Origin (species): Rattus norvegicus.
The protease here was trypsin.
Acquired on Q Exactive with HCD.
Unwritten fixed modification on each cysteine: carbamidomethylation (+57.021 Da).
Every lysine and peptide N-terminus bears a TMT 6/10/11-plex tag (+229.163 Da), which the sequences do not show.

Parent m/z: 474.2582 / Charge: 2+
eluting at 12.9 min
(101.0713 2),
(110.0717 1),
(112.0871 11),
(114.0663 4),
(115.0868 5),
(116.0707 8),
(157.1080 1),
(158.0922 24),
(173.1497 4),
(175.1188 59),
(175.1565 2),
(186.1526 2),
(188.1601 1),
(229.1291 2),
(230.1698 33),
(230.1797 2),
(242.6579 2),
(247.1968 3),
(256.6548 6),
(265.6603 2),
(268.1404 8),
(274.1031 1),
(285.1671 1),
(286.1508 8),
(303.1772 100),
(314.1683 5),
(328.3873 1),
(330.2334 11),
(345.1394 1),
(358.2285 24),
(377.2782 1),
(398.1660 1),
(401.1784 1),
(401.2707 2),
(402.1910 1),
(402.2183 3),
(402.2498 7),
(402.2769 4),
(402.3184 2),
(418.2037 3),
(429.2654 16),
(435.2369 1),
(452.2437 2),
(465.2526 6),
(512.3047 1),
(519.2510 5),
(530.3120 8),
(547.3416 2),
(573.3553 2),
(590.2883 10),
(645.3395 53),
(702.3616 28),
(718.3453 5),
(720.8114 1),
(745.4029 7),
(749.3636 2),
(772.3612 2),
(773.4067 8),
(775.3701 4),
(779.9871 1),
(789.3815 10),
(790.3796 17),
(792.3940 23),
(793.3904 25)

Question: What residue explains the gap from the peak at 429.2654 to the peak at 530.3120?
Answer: The gap amounts to 101.0466; the matching residue is threonine (T) at residue mass 101.0477.

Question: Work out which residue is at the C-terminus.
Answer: Arginine [R].

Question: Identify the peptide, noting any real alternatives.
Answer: QATDGAR 0.99

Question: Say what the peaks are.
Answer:
- 175.1188: y1
- 303.1772: y3
- 418.2037: y4
- 519.2510: y5
- 590.2883: y6
- 358.2285: b1
- 429.2654: b2
- 530.3120: b3
- 645.3395: b4
- 702.3616: b5
- 157.1080: y1-H2O
- 158.0922: y1-NH3
- 229.1291: y2-NH3
- 285.1671: y3-H2O
- 286.1508: y3-NH3
- 401.1784: y4-NH3
- 512.3047: b3-H2O
- 330.2334: a1
- 401.2707: a2
- 465.2526: precursor-H2O++
- 274.1031: int(TDG)
- 345.1394: int(ATDG)
- 101.0713: immonium Q
- 112.0871: immonium R-NH3
- 230.1698: cleaved tag

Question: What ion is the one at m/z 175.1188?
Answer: m/z 175.1188 = y1; the last residue (R), charge 1+.

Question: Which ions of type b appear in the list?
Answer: b1, b2, b3, b4 and b5.

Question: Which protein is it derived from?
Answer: Osteoclast-stimulating factor 1 (Ostf1, Q6P686), residues 193 to 199.

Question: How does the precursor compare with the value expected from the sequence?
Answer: The m/z should be 474.2590 in theory, so the error is -1.7 ppm.